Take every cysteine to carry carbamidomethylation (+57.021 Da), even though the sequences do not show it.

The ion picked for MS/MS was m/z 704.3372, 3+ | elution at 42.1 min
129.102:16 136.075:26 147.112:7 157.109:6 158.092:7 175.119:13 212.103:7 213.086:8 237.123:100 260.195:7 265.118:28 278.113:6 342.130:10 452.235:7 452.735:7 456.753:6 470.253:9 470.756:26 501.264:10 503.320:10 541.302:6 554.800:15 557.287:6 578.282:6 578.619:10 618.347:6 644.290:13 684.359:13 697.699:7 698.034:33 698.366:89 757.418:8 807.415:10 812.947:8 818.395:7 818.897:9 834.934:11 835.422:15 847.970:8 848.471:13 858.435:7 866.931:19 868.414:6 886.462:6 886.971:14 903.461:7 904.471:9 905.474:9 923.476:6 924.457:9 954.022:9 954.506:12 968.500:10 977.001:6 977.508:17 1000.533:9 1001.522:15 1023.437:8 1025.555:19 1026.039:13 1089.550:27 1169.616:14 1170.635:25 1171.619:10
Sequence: TYNPDESSKPNM(+15.99)IDAATLK
Assignment confidence: fairly confident, 85%
PTMs: oxidation on M12
Molecular formula: C89H143N23O34S
Calculated mass: 2109.9889 Da
Precursor error: +0.4 ppm
Backbone bonds with an ion: 8 of 18
Protein: Fibrinogen gamma chain (FGG, P02679)
Location: 93-111
Specificity: one end was not made by the enzyme
Annotated peaks: y1-18 = 129.102; Y immonium = 136.075; y1 = 147.112; a2 = 237.123; y2 = 260.195; b2 = 265.118; int(PDE) = 342.130; y5 = 503.320; y16(3+) = 578.282; y16(3+) M+1 = 578.619; y6 = 618.347; int(PDESSK) = 644.290; y15(2+) = 818.395; y15(2+) M+1 = 818.897; y16(2+) = 866.931; y10-64 = 1025.555; y10 = 1089.550

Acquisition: Origin (species): Homo sapiens. The sample: material: L-PRF conditioned medium; extract: conditioned medium, 3 kDa ultrafiltration. Peptides were produced with trypsin as the protease. Fragmentation: HCD; instrument: LTQ Orbitrap Elite.